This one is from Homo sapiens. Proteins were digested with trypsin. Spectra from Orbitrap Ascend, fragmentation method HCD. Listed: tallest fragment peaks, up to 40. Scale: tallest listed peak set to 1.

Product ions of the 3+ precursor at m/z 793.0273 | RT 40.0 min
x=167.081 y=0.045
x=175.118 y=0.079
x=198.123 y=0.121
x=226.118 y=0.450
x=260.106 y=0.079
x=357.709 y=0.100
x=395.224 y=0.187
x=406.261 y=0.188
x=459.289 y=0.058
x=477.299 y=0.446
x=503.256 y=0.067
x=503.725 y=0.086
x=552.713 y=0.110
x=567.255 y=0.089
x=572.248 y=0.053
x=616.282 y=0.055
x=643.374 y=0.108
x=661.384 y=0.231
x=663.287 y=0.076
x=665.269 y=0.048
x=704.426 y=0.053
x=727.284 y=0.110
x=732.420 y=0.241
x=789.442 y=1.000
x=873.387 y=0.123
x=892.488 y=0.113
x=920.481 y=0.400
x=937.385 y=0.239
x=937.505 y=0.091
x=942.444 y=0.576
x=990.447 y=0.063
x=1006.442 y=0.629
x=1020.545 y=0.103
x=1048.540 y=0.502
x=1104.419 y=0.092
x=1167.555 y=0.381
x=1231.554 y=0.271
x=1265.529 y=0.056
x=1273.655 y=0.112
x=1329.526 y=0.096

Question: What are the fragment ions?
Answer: 789.44 = b6, 1006.44 = y9-H3PO4, 1048.54 = b8, 226.12 = internal-QP, 477.30 = b2, 920.48 = b7, 1231.55 = y11-H3PO4, 732.42 = b5, 661.38 = b4, 406.26 = b1, 198.12 = internal-QP-CO, 892.49 = a7, 1273.66 = b10, 552.71 = y9++, 727.28 = y6, 643.37 = b4-H2O, 1020.55 = a8, 1329.53 = y11, 1104.42 = y9, 567.26 = y5, 503.73 = y9-H3PO4++, 175.12 = y1, 260.11 = internal-MQ, 663.29 = y6-CH4SO, 503.26 = y5-CH4SO, 459.29 = b2-H2O, 1265.53 = y11-CH4SO, 616.28 = y11-H3PO4++, 704.43 = a5, 572.25 = internal-PSAGMQ, 665.27 = y11++

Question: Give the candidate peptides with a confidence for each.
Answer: (tmtpro)-TAPSAGMQPQPS(ph)LC(cam)SSAM(ox)R, 95%

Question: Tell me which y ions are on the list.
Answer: y1, y5, y6, y9 and y11.

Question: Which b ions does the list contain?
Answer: b1, b2, b4, b5, b6, b7, b8 and b10.